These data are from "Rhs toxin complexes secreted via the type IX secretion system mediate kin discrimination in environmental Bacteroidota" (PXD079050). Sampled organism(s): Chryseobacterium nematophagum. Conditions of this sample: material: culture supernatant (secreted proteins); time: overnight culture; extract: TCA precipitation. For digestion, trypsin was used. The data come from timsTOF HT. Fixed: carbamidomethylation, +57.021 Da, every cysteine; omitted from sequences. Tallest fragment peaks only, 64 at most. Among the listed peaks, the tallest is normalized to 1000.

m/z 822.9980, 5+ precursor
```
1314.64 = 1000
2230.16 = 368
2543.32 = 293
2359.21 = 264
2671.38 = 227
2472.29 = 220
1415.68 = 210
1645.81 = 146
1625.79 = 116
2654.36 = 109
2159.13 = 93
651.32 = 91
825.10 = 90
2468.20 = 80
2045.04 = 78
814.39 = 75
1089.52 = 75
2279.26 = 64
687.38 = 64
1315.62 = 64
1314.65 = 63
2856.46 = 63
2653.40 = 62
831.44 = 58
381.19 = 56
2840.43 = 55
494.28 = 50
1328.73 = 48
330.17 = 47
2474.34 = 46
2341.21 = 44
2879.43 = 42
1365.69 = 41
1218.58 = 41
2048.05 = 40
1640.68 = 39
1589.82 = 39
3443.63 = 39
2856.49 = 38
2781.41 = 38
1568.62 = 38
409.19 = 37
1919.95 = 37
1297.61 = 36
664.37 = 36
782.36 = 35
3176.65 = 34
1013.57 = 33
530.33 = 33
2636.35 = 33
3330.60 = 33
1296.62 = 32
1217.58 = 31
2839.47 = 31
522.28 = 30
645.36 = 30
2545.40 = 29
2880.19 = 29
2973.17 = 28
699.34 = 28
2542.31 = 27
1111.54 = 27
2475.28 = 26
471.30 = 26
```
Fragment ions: 471.30: y4 | 687.38: y6 | 1013.57: y9 | 664.37: y12^2 | 1589.82: y14 | 2159.13: y19 | 2230.16: y20 | 2359.21: y21 | 2472.29: y22 | 2543.32: y23 | 2671.38: y24 | 2856.46: y26 | 409.19: b4 | 522.28: b5 | 651.32: b6 | 782.36: b7 | 1568.62: b14 | 2341.21: y21-18 | 2653.40: y24-18 | 2654.36: y24-17 | 2781.41: y25-18 | 2839.47: y26-17 | 3443.63: y31-17 | 381.19: a4 | 494.28: a5
Peptide: GFGFIEMNDDEGQQAIEALNGREFN[Deamidated]GKELNVSEAKPR [0.75]; or GFGFIEMNDDEGQQAIEALN[Deamidated]GREFNGKELNVSEAKPR [0.10]
The fragments leave the site open.
Taxon: Chryseobacterium nematophagum; Neutral mass: 4109.954 Da